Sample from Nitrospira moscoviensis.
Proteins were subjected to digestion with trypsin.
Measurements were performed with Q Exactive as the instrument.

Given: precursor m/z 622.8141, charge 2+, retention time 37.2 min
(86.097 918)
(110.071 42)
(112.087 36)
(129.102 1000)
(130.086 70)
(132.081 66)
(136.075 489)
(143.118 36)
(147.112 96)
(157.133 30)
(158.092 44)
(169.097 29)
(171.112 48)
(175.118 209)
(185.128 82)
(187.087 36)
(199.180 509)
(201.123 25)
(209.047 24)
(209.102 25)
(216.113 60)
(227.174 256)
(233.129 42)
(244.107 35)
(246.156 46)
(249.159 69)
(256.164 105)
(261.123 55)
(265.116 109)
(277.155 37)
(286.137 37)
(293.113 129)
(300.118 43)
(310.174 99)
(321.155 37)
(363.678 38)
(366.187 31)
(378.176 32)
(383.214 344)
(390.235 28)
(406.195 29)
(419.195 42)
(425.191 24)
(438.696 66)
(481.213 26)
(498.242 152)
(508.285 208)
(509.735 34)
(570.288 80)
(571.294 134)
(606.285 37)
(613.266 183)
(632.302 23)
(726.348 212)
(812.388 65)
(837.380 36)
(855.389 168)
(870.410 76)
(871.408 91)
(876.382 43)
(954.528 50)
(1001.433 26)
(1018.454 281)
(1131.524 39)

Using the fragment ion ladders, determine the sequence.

The precursor appears at m/z 622.8141 with charge 2+; its neutral mass is 1243.614 Da.

y series, C-terminal end first, starting from the mass of water plus a proton (19.018):
y1 175.118: +156.100 = R
y2 246.156: +71.038 = A
y3 383.214: +137.058 = H
y4 498.242: +115.028 = D
y5 613.266: +115.024 = D
y6 726.348: +113.082 = L/I
y7 855.389: +129.041 = E
y8 1018.454: +163.065 = Y
Mass difference, last y ion to MH+: 226.17 = a gap consistent with L/I + L/I

b series, reading in from the N-terminus, initial value a proton (1.007):
b2 227.174: +226.167 = a gap consistent with L/I + L/I
b3 390.235: +163.061 = Y

The steps fix [226.167]YELDDHAR, where a mass stands for residues that they leave open. L is written for L/I.

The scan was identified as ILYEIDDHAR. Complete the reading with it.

226.167 Da is IL, whose residues add up to 226.168.
The whole peptide comes to 1243.620 Da, against 1243.614 measured.

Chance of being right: 99%
Peaks accounted for: 86.097 = imm L/I | 199.180 = a2 | 136.075 = imm Y | 383.214 = y3 | 1018.454 = y8 | 227.174 = b2 | 726.348 = y6 | 175.118 = y1 | 613.266 = y5 | 855.389 = y7 | 498.242 = y4 | 293.113 = int. YE | 265.116 = int. YE-CO | 249.159 = int. LY-CO | 246.156 = y2 | 158.092 = y1-NH3 | 419.195 = y7-H2O^2 | 110.071 = imm H | 363.678 = y6^2 | 277.155 = int. LY | 837.380 = y7-H2O | 112.087 = imm R-NH3 | 509.735 = y8^2 | 366.187 = y3-NH3 | 406.195 = int. LYE | 390.235 = b3 | 1001.433 = y8-NH3 | 481.213 = y4-NH3 | 209.102 = int. HA